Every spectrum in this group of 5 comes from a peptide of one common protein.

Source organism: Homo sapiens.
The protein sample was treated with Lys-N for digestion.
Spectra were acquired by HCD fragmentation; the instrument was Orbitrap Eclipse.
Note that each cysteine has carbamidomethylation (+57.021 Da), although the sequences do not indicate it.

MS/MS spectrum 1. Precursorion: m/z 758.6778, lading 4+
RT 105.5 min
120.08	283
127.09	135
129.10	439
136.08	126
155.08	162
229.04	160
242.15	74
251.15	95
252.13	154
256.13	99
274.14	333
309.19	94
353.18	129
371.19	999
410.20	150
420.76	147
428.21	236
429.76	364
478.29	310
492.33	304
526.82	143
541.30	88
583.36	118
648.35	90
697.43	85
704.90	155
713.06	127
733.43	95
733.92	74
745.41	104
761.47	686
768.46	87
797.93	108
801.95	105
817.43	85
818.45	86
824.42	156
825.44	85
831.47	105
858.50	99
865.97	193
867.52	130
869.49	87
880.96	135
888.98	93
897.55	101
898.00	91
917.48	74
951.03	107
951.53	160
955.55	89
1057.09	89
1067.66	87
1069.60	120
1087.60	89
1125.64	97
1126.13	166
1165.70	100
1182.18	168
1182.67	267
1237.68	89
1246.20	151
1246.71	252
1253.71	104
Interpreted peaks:
- 274.14: y3
- 371.19: y4
- 428.21: y5
- 541.30: y6
- 1087.60: y21++
- 127.09: b3+++
- 492.33: b4
- 761.47: b7
- 429.76: b8++
- 478.29: b9++
- 526.82: b10++
- 1165.70: b11
- 583.36: b11++
- 704.90: b13++
- 797.93: b15++
- 713.06: b20+++
- 1125.64: b21++
- 1182.18: b22++
- 1246.20: b23++
- 256.13: y3-H2O
- 353.18: y4-H2O
- 410.20: y5-H2O
- 420.76: b8-H2O++
- 888.98: b17-H2O++
- 1237.68: b23-NH3++
- 155.08: int GP
- 242.15: int LQ
- 251.15: int LH
- 252.13: int GPP
- 1182.67: b22++ isotope
- 1246.71: b23++ isotope
Peptide call: KLHLPTAPPPLNEGESLVSRILQLGPPGT (confidence 99%)

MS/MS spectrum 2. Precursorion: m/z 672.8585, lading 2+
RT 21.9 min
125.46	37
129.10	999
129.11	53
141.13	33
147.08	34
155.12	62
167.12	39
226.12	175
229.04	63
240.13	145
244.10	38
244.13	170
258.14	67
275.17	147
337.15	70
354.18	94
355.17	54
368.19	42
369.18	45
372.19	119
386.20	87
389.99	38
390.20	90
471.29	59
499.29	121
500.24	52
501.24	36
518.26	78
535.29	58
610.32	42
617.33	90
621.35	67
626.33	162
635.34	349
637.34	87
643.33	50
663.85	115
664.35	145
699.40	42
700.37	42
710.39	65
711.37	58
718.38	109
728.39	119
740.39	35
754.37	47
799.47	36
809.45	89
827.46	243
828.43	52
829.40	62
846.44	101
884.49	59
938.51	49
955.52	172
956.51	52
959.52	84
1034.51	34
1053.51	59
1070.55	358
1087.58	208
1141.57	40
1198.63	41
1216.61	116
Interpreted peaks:
- 147.08: y2
- 275.17: y3
- 390.20: y4
- 518.26: y5
- 617.33: y6
- 718.38: y7
- 846.44: y8
- 959.52: y9
- 1087.58: y10
- 1216.61: y11
- 258.14: b2
- 386.20: b3
- 499.29: b4
- 728.39: b6
- 827.46: b7
- 955.52: b8
- 1070.55: b9
- 1198.63: b10
- 635.34: b11++
- 372.19: y4-H2O
- 500.24: y5-H2O
- 501.24: y5-NH3
- 700.37: y7-H2O
- 828.43: y8-H2O
- 829.40: y8-NH3
- 535.29: y10-H2O++
- 240.13: b2-H2O
- 368.19: b3-H2O
- 369.18: b3-NH3
- 610.32: b5-NH3
- 710.39: b6-H2O
- 711.37: b6-NH3
- 809.45: b7-H2O
- 938.51: b8-NH3
- 1053.51: b9-NH3
- 626.33: b11-H2O++
- 471.29: a4
- 799.47: a7
- 663.85: prec-H2O++
- 664.35: prec-NH3++
- 244.13: int DK
Peptide call: KEQLQTVQDKAG (confidence 99%)

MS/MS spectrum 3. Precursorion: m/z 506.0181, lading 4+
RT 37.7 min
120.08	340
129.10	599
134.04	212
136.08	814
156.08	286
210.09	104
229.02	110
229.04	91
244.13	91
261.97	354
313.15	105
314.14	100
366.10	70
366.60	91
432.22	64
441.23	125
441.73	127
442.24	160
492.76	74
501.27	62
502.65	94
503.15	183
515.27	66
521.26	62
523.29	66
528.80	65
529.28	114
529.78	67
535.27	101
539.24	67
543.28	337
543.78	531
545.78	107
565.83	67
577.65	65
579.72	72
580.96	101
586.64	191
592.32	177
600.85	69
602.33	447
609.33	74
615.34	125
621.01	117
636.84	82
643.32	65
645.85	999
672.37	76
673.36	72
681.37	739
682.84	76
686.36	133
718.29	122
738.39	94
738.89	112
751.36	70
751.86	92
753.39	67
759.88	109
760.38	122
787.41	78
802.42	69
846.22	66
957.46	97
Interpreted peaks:
- 134.04: y1
- 787.41: y8
- 528.80: y10++
- 602.33: y11++
- 645.85: y12++
- 681.37: y13++
- 738.39: y14++
- 129.10: b2++
- 592.32: b17+++
- 636.84: y12-H2O++
- 672.37: y13-H2O++
- 120.08: Imm-F
- 738.89: y14++ isotope
Peptide call: KKSDSNASFLRAARAGNLD (confidence 99%)

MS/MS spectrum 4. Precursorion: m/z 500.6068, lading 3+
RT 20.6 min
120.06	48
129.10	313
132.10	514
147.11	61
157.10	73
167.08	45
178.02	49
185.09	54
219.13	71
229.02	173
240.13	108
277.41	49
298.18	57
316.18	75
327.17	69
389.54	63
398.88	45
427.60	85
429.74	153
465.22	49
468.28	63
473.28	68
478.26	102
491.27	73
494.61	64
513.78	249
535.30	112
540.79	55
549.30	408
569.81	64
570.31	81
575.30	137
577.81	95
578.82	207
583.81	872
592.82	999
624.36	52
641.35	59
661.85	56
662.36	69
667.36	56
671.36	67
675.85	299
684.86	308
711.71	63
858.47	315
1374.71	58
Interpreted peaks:
- 132.10: y1
- 219.13: y2
- 316.18: y3
- 624.36: b5
- 858.47: b7
- 429.74: b7++
- 478.26: b8++
- 513.78: b9++
- 549.30: b10++
- 592.82: b11++
- 641.35: b12++
- 684.86: b13++
- 298.18: y3-H2O
- 157.10: b3-H2O++
- 540.79: b10-NH3++
- 583.81: b11-H2O++
- 675.85: b13-H2O++
- 494.61: prec-H2O+++
- 167.08: int SP-H2O
- 185.09: int SP
- 240.13: int PAA
- 327.17: int PAAS
Peptide call: KTTHRPHPAASPSL (confidence 99%)

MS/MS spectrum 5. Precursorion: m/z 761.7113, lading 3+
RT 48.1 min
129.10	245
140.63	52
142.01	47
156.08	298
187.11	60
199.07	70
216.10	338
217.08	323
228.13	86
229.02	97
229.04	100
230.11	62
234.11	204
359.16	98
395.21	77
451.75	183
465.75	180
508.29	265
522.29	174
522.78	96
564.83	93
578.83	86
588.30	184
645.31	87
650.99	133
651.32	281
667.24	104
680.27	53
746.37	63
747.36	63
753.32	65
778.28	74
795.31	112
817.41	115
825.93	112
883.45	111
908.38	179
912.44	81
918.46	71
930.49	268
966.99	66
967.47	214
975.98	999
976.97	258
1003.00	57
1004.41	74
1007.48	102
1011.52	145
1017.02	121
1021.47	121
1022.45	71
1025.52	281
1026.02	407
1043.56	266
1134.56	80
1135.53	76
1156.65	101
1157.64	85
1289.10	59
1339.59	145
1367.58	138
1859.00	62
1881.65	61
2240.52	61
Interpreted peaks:
- 234.11: y2
- 359.16: b3
- 588.30: b5
- 746.37: b7
- 817.41: b8
- 930.49: b9
- 465.75: b9++
- 1043.56: b10
- 522.29: b10++
- 1156.65: b11
- 578.83: b11++
- 825.93: b15++
- 918.46: b17++
- 975.98: b18++
- 1025.52: b19++
- 216.10: y2-H2O
- 217.08: y2-NH3
- 753.32: y7-NH3
- 1011.52: y19-H2O++
- 967.47: b18-NH3++
- 1017.02: b19-NH3++
- 228.13: int VQ
- 230.11: int SAA
- 1026.02: b19++ isotope
Peptide call: KDDTKSAALLLQNDHNADVQS (confidence 99%)

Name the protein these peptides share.
Ankyrin-2 (ANK2, Q01484).